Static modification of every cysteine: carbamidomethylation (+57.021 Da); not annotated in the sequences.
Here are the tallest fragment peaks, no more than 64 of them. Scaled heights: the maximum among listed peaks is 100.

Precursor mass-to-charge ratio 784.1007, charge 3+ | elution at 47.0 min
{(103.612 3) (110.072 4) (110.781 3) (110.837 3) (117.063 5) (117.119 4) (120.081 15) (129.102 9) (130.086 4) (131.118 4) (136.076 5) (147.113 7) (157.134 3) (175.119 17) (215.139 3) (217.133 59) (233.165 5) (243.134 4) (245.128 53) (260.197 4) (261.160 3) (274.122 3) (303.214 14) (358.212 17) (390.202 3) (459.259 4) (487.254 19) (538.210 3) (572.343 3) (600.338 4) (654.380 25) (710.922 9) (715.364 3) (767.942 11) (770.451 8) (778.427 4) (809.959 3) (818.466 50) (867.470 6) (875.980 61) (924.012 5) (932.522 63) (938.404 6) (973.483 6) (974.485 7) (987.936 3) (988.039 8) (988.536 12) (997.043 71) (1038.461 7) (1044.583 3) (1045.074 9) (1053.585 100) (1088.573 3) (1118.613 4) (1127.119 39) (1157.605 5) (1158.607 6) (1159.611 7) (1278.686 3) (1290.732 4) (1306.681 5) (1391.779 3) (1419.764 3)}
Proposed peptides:
1. PFLELDTNLPANRVPAGLEKR	near certain
PTMs: none; Theoretical neutral mass: 2349.2805 Da; Mass error: -0.1 ppm; Matched intensity: 85%; Bonds covered: 12 of 20; Precursor neutral mass: 2349.280 Da
What each peak is:
{(103.612 3)[n/a] (110.072 4)[n/a] (110.781 3)[n/a] (110.837 3)[n/a] (117.063 5)[n/a] (117.119 4)[n/a] (120.081 15)[immonium F] (129.102 9)[n/a] (130.086 4)[n/a] (131.118 4)[n/a] (136.076 5)[n/a] (147.113 7)[n/a] (157.134 3)[n/a] (175.119 17)[y1] (215.139 3)[int LE-CO] (217.133 59)[a2] (233.165 5)[int FL-CO] (243.134 4)[int LE] (245.128 53)[b2] (260.197 4)[n/a] (261.160 3)[int FL] (274.122 3)[n/a] (303.214 14)[y2] (358.212 17)[b3] (390.202 3)[int FLE] (459.259 4)[a4] (487.254 19)[b4] (538.210 3)[n/a] (572.343 3)[a5] (600.338 4)[b5] (654.380 25)[y12++] (710.922 9)[y13++] (715.364 3)[b6] (767.942 11)[y14++] (770.451 8)[y7] (778.427 4)[parent-NH3+++] (809.959 3)[y15-NH3++] (818.466 50)[y15++] (867.470 6)[y16-NH3++] (875.980 61)[y16++] (924.012 5)[y17-NH3++] (932.522 63)[y17++] (938.404 6)[n/a] (973.483 6)[n/a] (974.485 7)[n/a] (987.936 3)[n/a] (988.039 8)[y18-H2O++] (988.536 12)[y18-NH3++] (997.043 71)[y18++] (1038.461 7)[n/a] (1044.583 3)[y19-H2O++] (1045.074 9)[y19-NH3++] (1053.585 100)[y19++] (1088.573 3)[n/a] (1118.613 4)[y20-NH3++] (1127.119 39)[y20++] (1157.605 5)[n/a] (1158.607 6)[n/a] (1159.611 7)[n/a] (1278.686 3)[n/a] (1290.732 4)[y12-NH3] (1306.681 5)[n/a] (1391.779 3)[n/a] (1419.764 3)[n/a]}

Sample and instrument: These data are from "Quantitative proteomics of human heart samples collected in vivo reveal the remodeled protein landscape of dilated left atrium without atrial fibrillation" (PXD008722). Sample: Homo sapiens. Experimental condition: material: right atrium biopsy; clinical group: mitral valve regurgitation; fraction: 5. Digestion of the proteins employed trypsin. Acquisition details: instrument Q Exactive, fragmentation HCD.